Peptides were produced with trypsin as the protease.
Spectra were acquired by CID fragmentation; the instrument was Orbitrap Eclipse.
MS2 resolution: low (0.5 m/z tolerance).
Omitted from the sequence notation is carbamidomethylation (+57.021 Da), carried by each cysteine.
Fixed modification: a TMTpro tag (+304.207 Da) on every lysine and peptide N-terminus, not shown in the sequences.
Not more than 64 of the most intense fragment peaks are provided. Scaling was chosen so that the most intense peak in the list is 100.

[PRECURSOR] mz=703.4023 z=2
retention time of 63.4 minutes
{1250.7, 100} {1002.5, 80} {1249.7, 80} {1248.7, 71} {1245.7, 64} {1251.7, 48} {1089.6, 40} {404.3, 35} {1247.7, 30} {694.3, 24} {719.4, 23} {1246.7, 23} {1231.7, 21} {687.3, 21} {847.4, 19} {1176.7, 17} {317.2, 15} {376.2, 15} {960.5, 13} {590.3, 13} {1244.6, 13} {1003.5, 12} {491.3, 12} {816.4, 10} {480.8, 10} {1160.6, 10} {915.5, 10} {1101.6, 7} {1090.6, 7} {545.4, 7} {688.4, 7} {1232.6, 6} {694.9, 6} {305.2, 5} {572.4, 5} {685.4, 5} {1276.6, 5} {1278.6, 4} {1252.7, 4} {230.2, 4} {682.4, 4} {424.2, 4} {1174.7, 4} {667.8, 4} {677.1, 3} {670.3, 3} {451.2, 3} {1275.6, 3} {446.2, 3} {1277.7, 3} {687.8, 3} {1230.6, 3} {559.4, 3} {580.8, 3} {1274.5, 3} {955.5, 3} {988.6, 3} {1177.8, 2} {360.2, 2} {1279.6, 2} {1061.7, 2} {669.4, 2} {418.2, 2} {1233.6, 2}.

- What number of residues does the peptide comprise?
  10 residues long.

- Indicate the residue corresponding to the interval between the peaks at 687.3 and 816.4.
  The match is glutamate (E): gap 129.1, residue mass 129.0.

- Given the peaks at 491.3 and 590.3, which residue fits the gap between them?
  The match is valine (V): gap 99.0, residue mass 99.1.

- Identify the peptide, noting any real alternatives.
  VSVEQLEAAR
Assignment confidence: 0.99
Competing matches: none in contention

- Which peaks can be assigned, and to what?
  * 317.2 = y3
* 446.2 = y4
* 559.4 = y5
* 687.3 = y6
* 816.4 = y7
* 915.5 = y8
* 1002.5 = y9
* 404.3 = b1
* 491.3 = b2
* 590.3 = b3
* 719.4 = b4
* 847.4 = b5
* 960.5 = b6
* 1089.6 = b7
* 1160.6 = b8
* 1231.7 = b9
* 669.4 = y6-H2O
* 670.3 = y6-NH3
* 572.4 = b3-H2O
* 376.2 = a1
* 1061.7 = a7
* 694.3 = prec-H2O++
* 1003.5 = y9 13C
* 1090.6 = b7 13C
* 1232.6 = b9 13C